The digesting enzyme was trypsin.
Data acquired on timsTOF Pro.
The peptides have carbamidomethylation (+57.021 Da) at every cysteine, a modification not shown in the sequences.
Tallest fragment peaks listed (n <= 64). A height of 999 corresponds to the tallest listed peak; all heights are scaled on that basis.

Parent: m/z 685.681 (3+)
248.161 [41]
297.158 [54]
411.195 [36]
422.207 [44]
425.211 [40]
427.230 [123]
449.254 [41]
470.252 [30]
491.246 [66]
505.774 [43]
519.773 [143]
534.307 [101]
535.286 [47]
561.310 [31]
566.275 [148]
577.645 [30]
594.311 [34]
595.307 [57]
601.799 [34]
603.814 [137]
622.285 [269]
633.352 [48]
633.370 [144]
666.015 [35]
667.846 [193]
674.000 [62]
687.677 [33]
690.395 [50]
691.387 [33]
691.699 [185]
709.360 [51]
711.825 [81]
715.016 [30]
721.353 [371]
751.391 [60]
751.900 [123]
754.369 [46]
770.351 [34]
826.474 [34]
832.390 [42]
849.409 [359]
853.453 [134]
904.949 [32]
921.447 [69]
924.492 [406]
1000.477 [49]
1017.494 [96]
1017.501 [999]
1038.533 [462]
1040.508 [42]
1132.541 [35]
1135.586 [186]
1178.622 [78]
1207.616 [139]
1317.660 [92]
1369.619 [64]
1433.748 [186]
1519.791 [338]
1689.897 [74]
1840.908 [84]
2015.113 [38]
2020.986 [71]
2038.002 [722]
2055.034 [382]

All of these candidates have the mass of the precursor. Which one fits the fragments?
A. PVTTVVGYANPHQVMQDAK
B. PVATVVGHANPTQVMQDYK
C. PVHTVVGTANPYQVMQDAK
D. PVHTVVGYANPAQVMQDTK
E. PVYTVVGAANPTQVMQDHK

The answer is PVHTVVGYANPAQVMQDTK, option D.

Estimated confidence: near certain
Explained peaks: 1017.501: y9, 1038.533: b10, 924.492: b9, 2055.034: precursor, 721.353: y6, 849.409: y7, 622.285: y5, 667.846: b13 2+, 1135.586: b11, 1433.748: b14, 566.275: y10 2+, 633.370: b6, 519.773: b10 2+, 603.814: b12 2+, 853.453: b8, 427.230: b8 2+, 534.307: b5, 1317.660: b13-NH3, 1840.908: y17-H2O, 921.447: y17-NH3 2+, 491.246: y4, 595.307: b12-NH3 2+, 690.395: b7, 1000.477: y9-NH3, 832.390: y7-NH3, 248.161: y2, 425.211: y7 2+, 411.195: internal NPAQ, 601.799: y11 2+